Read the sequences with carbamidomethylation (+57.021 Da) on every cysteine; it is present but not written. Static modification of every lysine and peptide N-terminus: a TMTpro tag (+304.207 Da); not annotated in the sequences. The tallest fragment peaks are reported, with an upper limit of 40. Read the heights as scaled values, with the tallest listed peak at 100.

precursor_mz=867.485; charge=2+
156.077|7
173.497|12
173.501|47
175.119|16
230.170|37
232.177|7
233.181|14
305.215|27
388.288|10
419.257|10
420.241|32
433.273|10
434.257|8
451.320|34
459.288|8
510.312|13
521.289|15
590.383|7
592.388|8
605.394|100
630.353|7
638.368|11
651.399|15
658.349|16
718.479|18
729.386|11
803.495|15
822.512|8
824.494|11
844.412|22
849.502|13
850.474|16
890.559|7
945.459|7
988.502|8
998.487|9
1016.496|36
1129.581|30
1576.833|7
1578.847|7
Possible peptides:
- DTHADTALPGK (prob. 99%)
Mods: only the fixed ones | Chemical formula: C63[13C]14H126N16[15N]4O24 | Share of listed intensity explained: 55% | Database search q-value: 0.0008 | From protein: Solute carrier family 25 member 3 (Tmpo, A0A8I6AFR4) | Location: 252-262 | Organism: Rattus norvegicus | Order not fixed by the main ion series: P9-G10
Peak identities:
305.215 → cleaved tag
420.241 → b1
451.320 → y1
521.289 → b2
605.394 → y3
630.353 → a3
658.349 → b3
718.479 → y4
729.386 → b4
844.412 → b5
890.559 → y6
945.459 → b6
988.502 → a7
998.487 → b7-H2O
1016.496 → b7
1129.581 → b8

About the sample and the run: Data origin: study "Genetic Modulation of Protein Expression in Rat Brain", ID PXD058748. Species of origin: Rattus norvegicus. The sample: material: whole brain. Cleavage enzyme: trypsin. Instrument: Orbitrap Fusion; fragmentation: HCD.